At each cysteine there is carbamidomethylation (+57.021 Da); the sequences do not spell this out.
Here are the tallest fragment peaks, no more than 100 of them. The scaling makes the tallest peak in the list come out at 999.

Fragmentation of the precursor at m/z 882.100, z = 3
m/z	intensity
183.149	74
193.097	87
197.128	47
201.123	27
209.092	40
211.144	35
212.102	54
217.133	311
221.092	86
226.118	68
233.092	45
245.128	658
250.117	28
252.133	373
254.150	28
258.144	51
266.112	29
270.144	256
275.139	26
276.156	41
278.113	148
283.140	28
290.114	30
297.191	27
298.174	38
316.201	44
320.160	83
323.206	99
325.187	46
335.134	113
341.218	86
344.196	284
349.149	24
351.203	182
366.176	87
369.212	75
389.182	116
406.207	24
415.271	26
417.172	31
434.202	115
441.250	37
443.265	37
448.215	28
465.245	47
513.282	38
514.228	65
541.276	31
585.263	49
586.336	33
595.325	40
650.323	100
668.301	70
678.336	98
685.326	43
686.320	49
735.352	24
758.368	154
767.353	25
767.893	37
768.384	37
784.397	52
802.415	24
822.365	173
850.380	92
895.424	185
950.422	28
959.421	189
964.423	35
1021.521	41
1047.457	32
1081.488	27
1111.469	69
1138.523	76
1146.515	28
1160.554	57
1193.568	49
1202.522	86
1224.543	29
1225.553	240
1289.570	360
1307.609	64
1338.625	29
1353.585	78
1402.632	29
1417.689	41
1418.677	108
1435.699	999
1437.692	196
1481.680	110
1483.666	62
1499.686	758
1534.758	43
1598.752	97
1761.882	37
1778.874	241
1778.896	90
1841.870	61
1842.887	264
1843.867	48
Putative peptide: VGYNPATVPFVPISGWHGDNM[Oxidation]IEK
Confidence in the match: 0.99
Modified residues: oxidation on M21 | Explained intensity: 59% | Bond coverage: 12 of 23 | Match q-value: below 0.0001
Ions assigned:
| m/z | ion |
|---|---|
| 276.156 | y(2) |
| 650.323 | y(5) |
| 822.365 | y(7) |
| 959.421 | y(8) |
| 1202.522 | y(10) |
| 1289.570 | y(11) |
| 1402.632 | y(12) |
| 1499.686 | y(13) |
| 1598.752 | y(14) |
| 1842.887 | y(16) |
| 320.160 | b(3) |
| 434.202 | b(4) |
| 802.415 | b(8) |
| 258.144 | y(2)-H2O |
| 758.368 | y(7)-CH4SO |
| 895.424 | y(8)-CH4SO |
| 1138.523 | y(10)-CH4SO |
| 1225.553 | y(11)-CH4SO |
| 1435.699 | y(13)-CH4SO |
| 1481.680 | y(13)-H2O |
| 1534.758 | y(14)-CH4SO |
| 1778.874 | y(16)-CH4SO |
| 417.172 | b(4)-NH3 |
| 514.228 | b(5)-NH3 |
| 585.263 | b(6)-NH3 |
| 685.326 | b(7)-H2O |
| 686.320 | b(7)-NH3 |
| 784.397 | b(8)-H2O |
| 406.207 | a(4) |
| 252.133 | internal-PAT-H2O |
| 270.144 | internal-PAT |
| 283.140 | internal-NPA |
| 298.174 | internal-TVP |
| 335.134 | internal-GYN |
| 344.196 | internal-VPF |
| 369.212 | internal-PATV |
| 441.250 | internal-PFVP |
| 443.265 | internal-VPFV |
| 541.276 | internal-PISGW |
| 678.336 | internal-PISGWH |

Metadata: Source species: Schistosoma mansoni. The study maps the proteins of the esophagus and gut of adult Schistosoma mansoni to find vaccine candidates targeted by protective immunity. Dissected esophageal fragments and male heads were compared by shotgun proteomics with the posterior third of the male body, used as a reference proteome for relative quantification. Conditions of this sample: material: male head; time: adult, 45 days after mouse infection; sex: male. Protease used: trypsin.